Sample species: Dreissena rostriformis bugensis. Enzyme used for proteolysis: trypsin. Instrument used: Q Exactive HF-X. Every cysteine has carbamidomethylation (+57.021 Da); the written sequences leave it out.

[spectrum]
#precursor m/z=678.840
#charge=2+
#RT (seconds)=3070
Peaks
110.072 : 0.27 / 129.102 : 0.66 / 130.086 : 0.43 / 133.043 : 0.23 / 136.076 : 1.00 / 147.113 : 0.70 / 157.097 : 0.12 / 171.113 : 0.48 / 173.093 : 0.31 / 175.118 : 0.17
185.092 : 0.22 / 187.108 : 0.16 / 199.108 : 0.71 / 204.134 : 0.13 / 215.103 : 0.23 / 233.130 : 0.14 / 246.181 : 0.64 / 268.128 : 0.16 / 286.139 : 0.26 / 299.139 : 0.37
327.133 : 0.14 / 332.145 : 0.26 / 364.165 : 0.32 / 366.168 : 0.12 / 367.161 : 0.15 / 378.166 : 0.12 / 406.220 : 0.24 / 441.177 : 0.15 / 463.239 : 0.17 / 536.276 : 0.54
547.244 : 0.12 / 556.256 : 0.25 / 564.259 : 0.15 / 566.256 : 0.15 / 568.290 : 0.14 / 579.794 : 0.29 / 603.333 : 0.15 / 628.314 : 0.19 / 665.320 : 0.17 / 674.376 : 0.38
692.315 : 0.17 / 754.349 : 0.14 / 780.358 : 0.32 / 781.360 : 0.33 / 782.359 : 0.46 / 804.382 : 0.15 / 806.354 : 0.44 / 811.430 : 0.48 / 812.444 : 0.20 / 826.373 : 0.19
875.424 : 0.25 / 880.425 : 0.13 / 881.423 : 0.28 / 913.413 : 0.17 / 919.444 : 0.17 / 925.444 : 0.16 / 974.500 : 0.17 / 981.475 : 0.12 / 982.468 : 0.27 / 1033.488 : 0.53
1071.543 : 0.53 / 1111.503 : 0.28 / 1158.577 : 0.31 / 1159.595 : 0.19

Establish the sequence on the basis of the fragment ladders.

In neutral form, the 2+ precursor at m/z 678.840 has a mass of 1355.665 Da.

The y series is read from the C-terminus and starts from water plus a proton (19.018):
y1 147.113: +128.095 = K
y2 246.181: +99.068 = V
y(n) 603.333: +357.152 = an unassigned stretch
y(n) 674.376: +71.043 = A
y(n) 811.430: +137.054 = H
y(n) 974.500: +163.070 = Y
y(n) 1071.543: +97.043 = P
y(n) 1158.577: +87.034 = S
Step from the final y ion to the whole peptide (MH+): 198.10 = a gap (could be P + T, in either order)

With a proton (1.007) as the starting point, the b ladder from the N-terminus reads:
b2 199.108: +198.101 = a gap (could be P + T, in either order)
b3 286.139: +87.031 = S
b(n) 754.349: +468.210 = an unassigned stretch
b(n) 982.468: +228.119 = a gap (could be D + L/I, or E + V, in either order)
b(n) 1111.503: +129.035 = E
What remains between the final b ion and the whole peptide (MH+, less water)? 227.16 = a gap (could be K + V, in either order)

From these steps alone: (198.101 Da)SPYHA(228.119 Da)EVK.

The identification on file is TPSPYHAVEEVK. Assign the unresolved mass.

198.101 Da is TP, whose residues add up to 198.100.
228.119 Da is VE, whose residues add up to 228.111.
Whole peptide: calculated 1355.672 Da, measured 1355.665.

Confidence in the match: 0.99
Matched peaks: 136.076 imm. Y; 199.108 b2; 147.113 y1; 129.102 y1-H2O; 246.181 y2; 536.276 y9²⁺; 1071.543 y9; 171.113 a2; 811.430 y7; 130.086 y1-NH3; 674.376 y6; 1158.577 y10; 579.794 y10²⁺; 1111.503 b10; 110.072 imm. H; 982.468 b9; 286.139 b3; 556.256 b10²⁺; 406.220 y7²⁺; 185.092 PS internal; 628.314 y11²⁺; 974.500 y8; 268.128 b3-H2O; 603.333 y5; 754.349 b7; 568.290 PYHAV internal; 157.097 PS-CO internal; 547.244 b10-H2O²⁺